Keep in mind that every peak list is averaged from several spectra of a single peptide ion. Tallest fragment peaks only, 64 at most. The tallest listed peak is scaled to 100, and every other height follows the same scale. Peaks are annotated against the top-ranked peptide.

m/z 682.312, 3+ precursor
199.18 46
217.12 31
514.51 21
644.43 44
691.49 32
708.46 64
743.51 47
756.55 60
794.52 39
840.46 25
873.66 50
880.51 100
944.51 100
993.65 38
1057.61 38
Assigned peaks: y6 = 708.46, y8 = 944.51, y9 = 1057.61, y15^2+ = 873.66
Sequence: AVEVAGC[Carbamidomethyl]DWIHVDVM[Oxidation]DGR (prob. 0.60)

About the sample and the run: Origin (species): Zea mays. Precursors were fragmented using HCD. The fragment scans are low resolution (about ±0.5 m/z).